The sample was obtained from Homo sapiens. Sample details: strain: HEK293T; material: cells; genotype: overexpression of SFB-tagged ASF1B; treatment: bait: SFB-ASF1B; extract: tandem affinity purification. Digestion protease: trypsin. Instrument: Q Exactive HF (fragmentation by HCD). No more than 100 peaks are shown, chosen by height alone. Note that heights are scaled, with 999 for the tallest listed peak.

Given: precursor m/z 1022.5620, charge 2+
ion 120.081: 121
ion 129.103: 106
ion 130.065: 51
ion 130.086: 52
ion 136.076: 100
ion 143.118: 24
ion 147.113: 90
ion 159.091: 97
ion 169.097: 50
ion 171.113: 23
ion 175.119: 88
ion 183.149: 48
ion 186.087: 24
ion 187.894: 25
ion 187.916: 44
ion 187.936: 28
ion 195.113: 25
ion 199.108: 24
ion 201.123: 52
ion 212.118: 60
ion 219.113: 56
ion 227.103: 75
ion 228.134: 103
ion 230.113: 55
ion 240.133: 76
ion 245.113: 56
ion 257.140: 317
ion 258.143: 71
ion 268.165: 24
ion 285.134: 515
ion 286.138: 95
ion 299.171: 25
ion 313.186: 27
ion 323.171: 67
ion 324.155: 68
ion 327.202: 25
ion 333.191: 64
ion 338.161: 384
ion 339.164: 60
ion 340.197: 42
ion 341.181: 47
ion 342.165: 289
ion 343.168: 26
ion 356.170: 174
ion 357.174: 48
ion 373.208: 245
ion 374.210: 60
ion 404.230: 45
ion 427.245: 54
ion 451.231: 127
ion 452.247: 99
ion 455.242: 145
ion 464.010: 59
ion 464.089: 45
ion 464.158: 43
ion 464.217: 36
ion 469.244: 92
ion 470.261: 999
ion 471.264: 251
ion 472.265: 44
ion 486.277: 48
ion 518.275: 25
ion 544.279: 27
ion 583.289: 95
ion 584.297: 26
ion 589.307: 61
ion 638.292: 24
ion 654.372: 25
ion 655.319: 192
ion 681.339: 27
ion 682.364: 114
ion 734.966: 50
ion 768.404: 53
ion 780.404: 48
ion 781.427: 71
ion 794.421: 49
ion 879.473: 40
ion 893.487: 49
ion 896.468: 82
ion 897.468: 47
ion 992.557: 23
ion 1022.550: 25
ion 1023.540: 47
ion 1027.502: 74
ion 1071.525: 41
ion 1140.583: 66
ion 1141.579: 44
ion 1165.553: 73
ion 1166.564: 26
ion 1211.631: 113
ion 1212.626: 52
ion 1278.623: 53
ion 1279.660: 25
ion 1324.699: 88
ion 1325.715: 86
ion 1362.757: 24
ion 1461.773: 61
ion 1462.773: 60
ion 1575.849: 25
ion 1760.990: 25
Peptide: HFAVQVVDMLALHLPPEK
Estimated confidence: 99%
PTMs: none
Molecular formula: C95H150N24O24S
Precursor mass error: +5.8 ppm
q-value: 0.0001
Species: Homo sapiens
Precursor neutral mass: 2043.109 Da
Stretches of unproven order: H1-F2, P16-E17
Ions assigned: 470.26 y4+, 285.13 b2+, 338.16 b3-H2O+, 257.14 a2+, 471.26 y4+ iso1, 373.21 y3+, 356.17 b3+, 455.24 b4+, 120.08 immonium F, 682.36 b6+, 1211.63 b11+, 129.10 y1-H2O+, 228.13 int. VQ, 452.25 y4-H2O+, 286.14 b2+ iso1, 583.29 b5+, 147.11 y1+, 1324.70 b12+, 896.47 b8+, 227.10 int. PE, 1027.50 b9+, 781.43 b7+, 258.14 y2-H2O+, 324.16 int. PPE, 1140.58 b10+, 1461.77 b13+, 339.16 b3-H2O+ iso1, 374.21 y3+ iso1, 1462.77 b13+ iso1, 219.11 int. FA, 427.25 a4+, 130.09 y1-NH3+, 1212.63 b11+ iso1, 357.17 b3+ iso1, 897.47 b8+ iso1, 472.27 y4+ iso2, 1141.58 b10+ iso1, 584.30 b5+ iso1, 327.20 int. VQV, 195.11 int. PP, 654.37 a6+, 299.17 int. AVQ, 1022.55 precursor++, 199.11 int. PE-CO, 1362.76 y12+, 143.12 int. AV-CO, 171.11 int. AV